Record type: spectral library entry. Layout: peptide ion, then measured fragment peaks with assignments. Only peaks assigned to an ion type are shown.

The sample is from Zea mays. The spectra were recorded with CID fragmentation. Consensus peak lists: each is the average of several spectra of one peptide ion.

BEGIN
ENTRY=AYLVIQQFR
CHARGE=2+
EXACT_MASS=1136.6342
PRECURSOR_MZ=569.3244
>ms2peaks
903.529 : 0.56 "y7"
886.506 : 0.03 "y7-NH3"
790.446 : 0.82 "y6"
773.425 : 0.03 "y6-NH3"
691.379 : 1.00 "y5"
674.352 : 0.04 "y5-NH3"
578.296 : 0.45 "y4"
561.271 : 0.07 "y4-NH3"
560.285 : 0.04 "y4-H2O"
452.267 : 0.02 "y7^2"
450.241 : 0.11 "y3"
447.251 : 0.06 "b4"
433.211 : 0.03 "y3-NH3"
419.259 : 0.03 "a4"
370.203 : 0.02 "internal IQQ"
348.186 : 0.15 "b3"
322.184 : 0.02 "y2"
277.149 : 0.03 "internal YL"
235.102 : 0.11 "b2"
207.110 : 0.09 "a2"
END
ID confidence: firm

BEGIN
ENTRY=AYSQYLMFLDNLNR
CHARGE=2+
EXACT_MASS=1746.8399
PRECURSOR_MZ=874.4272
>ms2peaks
1299.646 : 0.25 "y10 M+1"
1298.645 : 0.20 "y10"
1135.579 : 0.58 "y9"
1022.497 : 0.88 "y8"
986.434 : 0.08 "b8-H2O"
891.458 : 1.00 "y7"
857.378 : 0.29 "b7"
839.366 : 0.06 "b7-H2O"
830.389 : 0.08 "y13-NH3^2"
757.369 : 0.12 "y12^2"
744.391 : 0.68 "y6"
726.336 : 0.40 "b6"
713.848 : 0.09 "y11^2"
709.312 : 0.08 "b6-NH3"
708.325 : 0.13 "b6-H2O"
705.342 : 0.07 "y11-NH3^2"
698.341 : 0.10 "a6"
631.307 : 0.48 "y5"
613.256 : 0.30 "b5"
596.224 : 0.09 "b5-NH3"
585.258 : 0.24 "a5"
517.290 : 0.10 "y4 M+1"
516.280 : 0.17 "y4"
492.233 : 0.11 "internal SQYL"
450.190 : 0.23 "b4"
432.176 : 0.15 "b4-H2O"
402.241 : 0.07 "y3"
235.103 : 0.06 "b2"
END
ID confidence: firm

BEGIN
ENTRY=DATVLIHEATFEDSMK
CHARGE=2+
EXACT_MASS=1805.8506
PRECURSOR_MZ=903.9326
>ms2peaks
1420.654 : 0.22 "y12"
1307.573 : 0.61 "y11"
1194.500 : 0.61 "y10"
1057.437 : 0.40 "y9"
1051.536 : 0.51 "b10"
895.429 : 0.31 "precursor-H2O^2 M+1"
894.915 : 0.34 "precursor-H2O^2"
879.464 : 0.21 "b8"
846.421 : 0.26 "y15^2"
810.886 : 0.46 "y14^2"
760.373 : 1.00 "y13^2"
756.309 : 0.29 "y6"
750.394 : 0.32 "b7"
710.832 : 0.28 "y12^2"
613.349 : 0.21 "b6"
590.785 : 0.14 "b11-H2O^2"
500.260 : 0.36 "b5"
387.180 : 0.35 "b4"
365.179 : 0.39 "y3"
288.116 : 0.27 "b3"
272.155 : 0.09 "internal ATV"
270.104 : 0.92 "b3-H2O"
END
ID confidence: firm

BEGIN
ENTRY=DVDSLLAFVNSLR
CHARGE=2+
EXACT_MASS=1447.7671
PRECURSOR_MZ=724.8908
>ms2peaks
1234.661 : 0.13 "y11"
1120.647 : 0.08 "y10 M+1"
1119.638 : 0.06 "y10"
1032.607 : 0.19 "y9"
919.523 : 0.97 "y8"
806.444 : 1.00 "y7"
735.404 : 0.73 "y6"
718.375 : 0.08 "y6-NH3"
643.320 : 0.14 "b6"
588.336 : 0.36 "y5"
530.241 : 0.11 "b5"
512.224 : 0.14 "b5-H2O"
490.267 : 0.05 "y4 M+1"
489.270 : 0.16 "y4"
472.243 : 0.04 "y4-NH3"
429.225 : 0.12 "internal DSLL"
417.154 : 0.21 "b4"
399.143 : 0.46 "b4-H2O"
215.098 : 0.08 "b2"
END
ID confidence: firm